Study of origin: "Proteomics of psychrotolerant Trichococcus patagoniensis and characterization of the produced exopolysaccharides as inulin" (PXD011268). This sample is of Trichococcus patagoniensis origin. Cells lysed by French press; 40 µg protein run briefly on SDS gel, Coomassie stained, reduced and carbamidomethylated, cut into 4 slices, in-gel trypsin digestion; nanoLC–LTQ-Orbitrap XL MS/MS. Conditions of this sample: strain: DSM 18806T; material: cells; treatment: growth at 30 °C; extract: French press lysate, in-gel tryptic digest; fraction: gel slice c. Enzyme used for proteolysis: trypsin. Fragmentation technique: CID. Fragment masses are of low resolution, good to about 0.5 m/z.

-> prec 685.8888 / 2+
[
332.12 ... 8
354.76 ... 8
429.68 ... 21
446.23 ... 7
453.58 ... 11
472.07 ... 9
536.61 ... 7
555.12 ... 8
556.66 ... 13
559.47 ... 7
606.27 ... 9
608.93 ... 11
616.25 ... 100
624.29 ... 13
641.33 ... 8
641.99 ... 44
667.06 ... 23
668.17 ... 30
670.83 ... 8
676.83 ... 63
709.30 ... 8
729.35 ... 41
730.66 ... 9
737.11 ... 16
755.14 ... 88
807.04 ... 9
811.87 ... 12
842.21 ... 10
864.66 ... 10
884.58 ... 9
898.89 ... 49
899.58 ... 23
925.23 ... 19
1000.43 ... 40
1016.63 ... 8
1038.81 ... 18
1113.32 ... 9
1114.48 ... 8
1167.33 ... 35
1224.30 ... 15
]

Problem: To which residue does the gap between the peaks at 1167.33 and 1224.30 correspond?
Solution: It works out to 56.97, which fits glycine (G) (residue mass 57.02).

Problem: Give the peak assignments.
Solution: 616.25 [y7], 755.14 [b8], 676.83 [parent-H2O++], 641.99 [b7], 729.35 [y8], 1000.43 [y11], 1167.33 [b13], 925.23 [b10], 737.11 [b8-H2O], 1224.30 [b14], 842.21 [y9], 472.07 [b5], 1113.32 [y12], 332.12 [y4], 641.33 [y14-H2O++], 1114.48 [y12 13C], 446.23 [y5]

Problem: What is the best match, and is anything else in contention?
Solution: AGELTGLIGLNGAGK
Chance of being right: 0.99

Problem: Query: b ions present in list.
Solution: b5, b7, b8, b10, b13 and b14.